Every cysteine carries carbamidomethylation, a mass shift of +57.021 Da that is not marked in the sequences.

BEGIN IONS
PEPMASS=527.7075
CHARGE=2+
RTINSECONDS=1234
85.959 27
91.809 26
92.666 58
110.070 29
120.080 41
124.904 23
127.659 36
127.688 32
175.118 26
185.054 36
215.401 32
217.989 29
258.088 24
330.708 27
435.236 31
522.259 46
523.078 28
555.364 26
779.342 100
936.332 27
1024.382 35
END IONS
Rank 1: CDPCSPYR (confidence 0.99)
Elemental formula: C42H63N13O15S2
Calculated mass: 1053.4008 Da
Share of listed intensity explained: 27%
Residues the ladder does not order: C1-D2, P3-C4, P6-Y7
Assignments: y1+ (175.118), y3+ (435.236), y4+ (522.259), y6+ (779.342)

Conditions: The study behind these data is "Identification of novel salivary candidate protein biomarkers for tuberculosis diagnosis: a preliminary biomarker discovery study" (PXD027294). Sample species: Homo sapiens. Conditions of this sample: material: saliva. The peptides come from proteins digested with trypsin. MS2 spectra: HCD, acquired on Q Exactive.